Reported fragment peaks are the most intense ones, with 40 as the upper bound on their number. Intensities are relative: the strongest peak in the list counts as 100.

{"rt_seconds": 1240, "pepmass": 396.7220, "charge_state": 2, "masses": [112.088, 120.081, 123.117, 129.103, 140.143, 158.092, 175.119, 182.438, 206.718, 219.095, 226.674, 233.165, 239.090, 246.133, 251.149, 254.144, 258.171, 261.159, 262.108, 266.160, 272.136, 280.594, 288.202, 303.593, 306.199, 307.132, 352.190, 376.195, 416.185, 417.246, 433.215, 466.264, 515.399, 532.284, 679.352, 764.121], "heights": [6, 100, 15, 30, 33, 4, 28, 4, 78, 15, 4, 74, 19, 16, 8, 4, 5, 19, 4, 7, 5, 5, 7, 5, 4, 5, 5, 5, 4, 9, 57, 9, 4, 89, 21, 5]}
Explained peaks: {"R-NH3 immonium": 112.088, "F immonium": 120.081, "y_1-NH3": 158.092, "y_1": 175.119, "a_2": 233.165, "b_2": 261.159, "y_2-NH3": 272.136, "y_3": 376.195, "y_4-NH3": 416.185, "b_4": 417.246, "y_4": 433.215, "y_5": 532.284, "y_6": 679.352}
Interpretation: LFVGSNR
Certainty: 99%
Chemical formula: C35H57N11O10
Share of listed intensity explained: 59%
Bonds covered: 5 of 6
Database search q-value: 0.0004
Source protein: DUF655 domain-containing protein (PFDSM3638_09365, A0A5C0XXH2)
Location: 195-201
Neutral mass: 791.429 Da

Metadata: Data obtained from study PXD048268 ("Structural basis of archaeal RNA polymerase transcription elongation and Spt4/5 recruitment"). This one is from Pyrococcus furiosus. Experimental condition: strain: HisOnly; material: His-tag affinity eluate from cell lysate; genotype: plasmid expressing 6xHis-tag only; treatment: pulldown bait: His-tag only (control); time: 12 hours growth; medium: half-strength SME with yeast extract, peptone, pyruvate; setting: 95 °C, anaerobic. Proteins were digested with trypsin. The instrument was Q Exactive HF.